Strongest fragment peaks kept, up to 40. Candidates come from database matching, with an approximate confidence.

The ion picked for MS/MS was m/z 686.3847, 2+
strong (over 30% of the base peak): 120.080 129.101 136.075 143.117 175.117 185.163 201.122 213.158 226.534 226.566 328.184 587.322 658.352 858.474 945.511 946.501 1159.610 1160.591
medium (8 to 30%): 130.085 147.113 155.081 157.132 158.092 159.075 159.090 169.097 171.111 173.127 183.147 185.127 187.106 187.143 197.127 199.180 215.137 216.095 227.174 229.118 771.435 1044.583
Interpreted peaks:
ion	m/z
y_1	175.117
y_6	587.322
y_7	658.352
y_8	771.435
y_9	858.474
y_10	945.511
y_11	1044.583
y_12	1159.610
b_2	213.158
b_3	328.184
y_1-17	158.092
a_2	185.163
Proposed sequence: VIDVSSIAGIAGNR
Chance of being right: 99%
Close rivals: none found
Modified residues: none | Chemical formula: C58H102N18O20 | Calculated mass: 1370.7518 Da | Error: +2.2 ppm | Cleavages seen: 8 of 13 | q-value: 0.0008 | Measured neutral mass: 1370.755 Da

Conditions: The sample: material: tomb wall material. The digesting enzyme was trypsin. For these measurements the instrument was Orbitrap Exploris 480.